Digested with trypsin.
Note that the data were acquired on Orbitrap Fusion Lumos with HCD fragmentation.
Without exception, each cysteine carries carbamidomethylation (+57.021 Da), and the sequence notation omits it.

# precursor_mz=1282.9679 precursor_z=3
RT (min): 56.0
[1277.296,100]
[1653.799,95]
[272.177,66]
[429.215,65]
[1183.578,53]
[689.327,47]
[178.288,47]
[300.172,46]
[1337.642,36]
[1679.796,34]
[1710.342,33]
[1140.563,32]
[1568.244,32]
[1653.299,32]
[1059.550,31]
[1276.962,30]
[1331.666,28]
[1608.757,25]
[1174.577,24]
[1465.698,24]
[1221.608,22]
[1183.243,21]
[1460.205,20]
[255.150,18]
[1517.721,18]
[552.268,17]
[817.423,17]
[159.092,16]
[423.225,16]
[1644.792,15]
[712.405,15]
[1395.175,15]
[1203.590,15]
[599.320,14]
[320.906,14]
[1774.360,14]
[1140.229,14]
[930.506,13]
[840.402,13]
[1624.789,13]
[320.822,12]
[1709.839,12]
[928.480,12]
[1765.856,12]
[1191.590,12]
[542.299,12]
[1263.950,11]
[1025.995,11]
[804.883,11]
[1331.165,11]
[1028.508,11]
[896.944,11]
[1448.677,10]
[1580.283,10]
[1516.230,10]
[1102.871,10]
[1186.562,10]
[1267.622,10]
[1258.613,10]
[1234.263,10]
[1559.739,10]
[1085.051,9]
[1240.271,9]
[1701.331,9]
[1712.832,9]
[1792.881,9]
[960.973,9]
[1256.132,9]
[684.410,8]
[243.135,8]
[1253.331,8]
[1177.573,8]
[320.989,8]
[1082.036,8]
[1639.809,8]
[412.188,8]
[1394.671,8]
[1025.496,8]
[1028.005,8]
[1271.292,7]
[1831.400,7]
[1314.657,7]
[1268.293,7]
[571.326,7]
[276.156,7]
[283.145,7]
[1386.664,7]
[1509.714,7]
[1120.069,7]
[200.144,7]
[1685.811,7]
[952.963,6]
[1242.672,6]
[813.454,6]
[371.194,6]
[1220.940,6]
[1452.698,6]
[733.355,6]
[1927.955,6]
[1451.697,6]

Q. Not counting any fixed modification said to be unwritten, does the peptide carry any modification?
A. Yes, modified as follows: methylation on E20.

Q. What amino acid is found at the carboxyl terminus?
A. K (lysine).

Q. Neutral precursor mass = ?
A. Evaluating 3 × (m/z − 1.00728) gives 3845.882 Da.

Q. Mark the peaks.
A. y2 +EK 276.156; y3 +F 423.225; y4 +E 552.268; y5 +H 689.327; y6 +K 817.423; y7 +L 930.506; y8 +E 1059.550; y9 +D 1174.577; y10 +Y 1337.642; y11 +Q 1465.698; y11++ 733.355; y12 +E[+14.0157] 1608.757; y12++ 804.883; y13 +A 1679.796; y13++ 840.402; y14 +L 1792.881; y14++ 896.944; y15++ +Q 960.973; y16++ +E 1025.496; y17++ +L 1082.036; y21++ 1331.165; y23++ +EE 1460.205; y24++ +D 1517.721; y25++ +T 1568.244; y26++ +L 1624.789; y27++ +G 1653.299; y28++ +L 1709.839; y28+++ 1140.229; y29++ +E 1774.360; y29+++ 1183.243; y30+++ +L 1220.940; b2 +WL 300.172; b3 +E 429.215; b4 +L 542.299; b5 +G 599.320; b6 +L 712.405; b7 +T 813.454; b8 +D 928.480; b10 +EE 1186.562; b11 +K 1314.657; b17++ 1028.005; b19++ +LA 1120.069; b20++ +E[+14.0157] 1191.590; b23++ +QYD 1394.671; b28++ 1712.832; y11-NH3 1448.677; y20-NH3++ 1258.613; y23-NH3++ 1451.697; y25-NH3++ 1559.739; y27-NH3++ 1644.792; y28-NH3++ 1701.331; y29-NH3++ 1765.856; b27-NH3++ 1639.809; a2 272.177; a5 571.326; a6 684.410; parent-H2O+++ 1276.962; parent-NH3+++ 1277.296; int. LE 243.135; int. QLE 371.194; immonium W 159.092; y16++ M+1 1025.995; b17++ M+1 1028.508; y28+++ M+1 1140.563; y29+++ M+1 1183.578; y21++ M+1 1331.666; b23++ M+1 1395.175; y27++ M+1 1653.799; y28++ M+1 1710.342

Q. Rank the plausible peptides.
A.
1) WLELGLTDEEKQNQLEQLAE[+14.0157]QYDELKHEFEK: 0.90